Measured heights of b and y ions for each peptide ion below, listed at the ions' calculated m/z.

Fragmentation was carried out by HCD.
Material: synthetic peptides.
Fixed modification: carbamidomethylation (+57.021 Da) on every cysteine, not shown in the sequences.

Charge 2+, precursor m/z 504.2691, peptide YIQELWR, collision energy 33
175.119 40 y1
277.155 6 b2
361.198 11 y2
474.282 13 y3
603.325 31 y4
731.383 100 y5
844.468 10 y6

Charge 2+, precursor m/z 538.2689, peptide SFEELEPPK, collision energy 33
147.113 39 y1
235.108 22 b2
244.166 24 y2
341.218 100 y3
470.261 19 y4
493.193 3 b4
583.345 5 y5
712.388 15 y6
841.430 26 y7

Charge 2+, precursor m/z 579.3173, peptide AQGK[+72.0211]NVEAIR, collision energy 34
175.119 20 y1
200.103 19 b2
257.124 3 b3
288.203 5 y2
359.240 12 y3
451.259 1 y7^2
457.241 2 b4
488.283 19 y4
587.351 12 y5
670.352 1 b6
701.394 39 y6
901.510 10 y7
958.532 100 y8

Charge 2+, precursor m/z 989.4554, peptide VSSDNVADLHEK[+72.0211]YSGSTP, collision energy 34
116.071 100 y1
187.108 50 b2
217.118 70 y2
503.210 55 b5
602.278 22 b6
1038.485 34 b10
1167.528 27 b11
1367.644 47 b12

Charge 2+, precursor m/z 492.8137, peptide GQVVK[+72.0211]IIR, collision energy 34
175.119 24 y1
186.087 87 b2
285.156 19 b3
288.203 13 y2
301.205 3 y4^2
350.739 6 y5^2
384.224 2 b4
400.274 2 y6^2
401.287 23 y3
601.403 66 y4
700.472 100 y5
799.540 99 y6

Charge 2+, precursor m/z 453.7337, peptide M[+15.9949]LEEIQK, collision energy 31
147.113 65 y1
259.153 2 y4^2
261.127 29 b2
275.171 31 y2
323.674 1 y5^2
380.216 2 y6^2
388.255 25 y3
390.169 22 b3
517.298 31 y4
519.212 18 b4
632.296 5 b5
646.341 100 y5
759.425 31 y6
760.355 1 b6

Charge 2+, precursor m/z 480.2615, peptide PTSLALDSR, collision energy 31
175.119 97 y1
199.108 19 b2
262.151 27 y2
286.140 4 b3
337.695 1 y6^2
377.178 3 y3
381.211 4 y7^2
399.224 1 b4
470.261 1 b5
490.262 4 y4
561.299 17 y5
583.345 2 b6
674.383 11 y6
698.372 5 b7
761.415 100 y7
862.463 17 y8

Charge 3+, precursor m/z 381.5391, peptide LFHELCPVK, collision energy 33
147.113 100 y1
246.181 24 y2
343.234 64 y3
398.219 21 b3
441.729 22 y7^2
527.261 36 b4
745.391 23 y6

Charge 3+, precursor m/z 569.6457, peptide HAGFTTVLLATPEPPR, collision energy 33
175.119 48 y1
209.103 14 b2
266.125 9 b3
298.164 12 y5^2
357.682 21 b7^2
369.224 91 y3
414.224 23 b8^2
498.267 12 y4
595.320 100 y5
615.289 29 b6
696.367 51 y6
714.357 61 b7
767.405 59 y7
827.441 72 b8
880.489 24 y8
940.525 10 b9
993.573 9 y9

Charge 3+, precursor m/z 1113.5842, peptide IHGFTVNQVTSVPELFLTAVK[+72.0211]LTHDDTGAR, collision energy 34
175.119 91 y1
246.156 16 y2
251.150 81 b2
303.178 18 y3
308.172 26 b3
404.225 76 y4
455.240 22 b4
498.767 19 b9^2
519.252 49 y5
593.297 33 y10^2
634.279 29 y6
655.356 33 b6
755.388 14 b14^2
771.338 67 y7
872.386 90 y8
897.458 41 b8
985.470 69 y9
996.526 27 b9
1028.539 33 y18^2
1185.586 99 y10
1283.674 54 b12
1284.654 81 y11
1285.677 53 y23^2
1355.691 55 y12
1456.739 100 y13
1569.823 21 y14

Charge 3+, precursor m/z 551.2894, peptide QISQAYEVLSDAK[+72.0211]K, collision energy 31
147.113 30 y1
242.150 7 b2
267.150 1 y4^2
310.666 2 y5^2
329.182 7 b3
347.229 21 y2
367.208 6 y6^2
418.266 24 y3
457.241 9 b4
528.278 25 b5
533.293 39 y4
598.314 2 y10^2
620.325 100 y5
691.341 8 b6
733.409 47 y6
762.401 1 y13^2
820.384 22 b7
832.477 14 y7
919.452 7 b8
961.520 8 y8
1032.536 1 b9
1124.583 2 y9
1305.632 1 b12

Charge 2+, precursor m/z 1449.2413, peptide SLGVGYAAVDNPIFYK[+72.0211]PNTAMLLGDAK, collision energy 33
147.113 6 y1
201.123 11 b2
218.150 20 y2
258.145 11 b3
390.198 20 y4
503.282 14 y5
616.366 11 y6
648.335 4 b7
719.372 8 b8
747.407 11 y7
818.441 13 b9
818.444 13 y8
919.492 6 y9
1033.535 6 y10
1130.587 100 y11
1330.703 23 y12
1493.767 12 y13
1640.835 7 y14
1850.972 11 y16
1978.991 5 b18

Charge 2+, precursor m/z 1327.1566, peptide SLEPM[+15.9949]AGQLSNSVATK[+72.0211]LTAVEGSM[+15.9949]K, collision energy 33
438.202 69 y4
567.244 100 y5
666.313 90 y6
737.350 53 y7
838.398 91 y8
951.482 97 y9